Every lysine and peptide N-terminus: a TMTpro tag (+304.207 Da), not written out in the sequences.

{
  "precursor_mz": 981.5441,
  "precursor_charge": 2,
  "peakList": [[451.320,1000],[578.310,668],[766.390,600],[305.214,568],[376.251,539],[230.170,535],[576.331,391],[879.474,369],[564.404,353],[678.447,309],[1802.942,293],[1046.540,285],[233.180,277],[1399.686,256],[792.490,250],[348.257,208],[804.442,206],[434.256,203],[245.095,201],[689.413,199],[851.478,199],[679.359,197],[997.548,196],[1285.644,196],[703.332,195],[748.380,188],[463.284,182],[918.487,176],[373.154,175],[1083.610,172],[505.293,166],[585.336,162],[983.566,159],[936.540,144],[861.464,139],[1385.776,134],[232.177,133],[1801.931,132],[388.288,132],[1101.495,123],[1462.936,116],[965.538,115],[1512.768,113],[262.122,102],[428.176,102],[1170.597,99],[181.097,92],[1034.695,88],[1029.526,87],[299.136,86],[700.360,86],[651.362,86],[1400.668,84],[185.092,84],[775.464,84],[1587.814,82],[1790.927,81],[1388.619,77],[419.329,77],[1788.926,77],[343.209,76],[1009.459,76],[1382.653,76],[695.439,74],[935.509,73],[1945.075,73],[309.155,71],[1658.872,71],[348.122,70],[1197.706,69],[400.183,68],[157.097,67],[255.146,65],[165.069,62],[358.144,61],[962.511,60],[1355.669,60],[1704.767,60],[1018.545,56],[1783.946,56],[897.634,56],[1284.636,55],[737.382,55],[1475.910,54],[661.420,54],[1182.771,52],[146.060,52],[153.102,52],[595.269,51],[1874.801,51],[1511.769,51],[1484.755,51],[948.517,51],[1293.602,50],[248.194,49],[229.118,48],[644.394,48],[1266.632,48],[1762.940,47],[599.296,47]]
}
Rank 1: ASDTSITW[+3.9949]NNLK
Match confidence: fairly confident
Modifications: oxidation to kynurenine on W8; Molecular formula: C73[13C]14H142N18[15N]4O28; Backbone bonds with an ion: 10 of 11; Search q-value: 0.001; Neutral mass: 1961.074 Da
Assigned peaks:
y1	451.32
y2	564.40
y3	678.45
y4	792.49
y6	1083.61
b1	376.25
b2	463.28
b3	578.31
b4	679.36
b5	766.39
b6	879.47
b8	1170.60
b9	1284.64
b11	1511.77
y3-NH3	661.42
y4-NH3	775.46
y5-NH3	965.54
b5-H2O	748.38
b6-H2O	861.46
b7-H2O	962.51
b9-H2O	1266.63
a1	348.26
a4	651.36
a6	851.48
intact tag	305.21

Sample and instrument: Derived from Mus musculus. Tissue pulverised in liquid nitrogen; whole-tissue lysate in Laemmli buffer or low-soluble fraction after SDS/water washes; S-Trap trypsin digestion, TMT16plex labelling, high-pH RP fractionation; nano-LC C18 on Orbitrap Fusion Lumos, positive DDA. The sample: strain: C57BL/6J; genotype: wild type; mixed in run: ages 6, 15, 24 and 30 months. Proteolysis was carried out with trypsin. Mass spectrometer used: Orbitrap Fusion Lumos.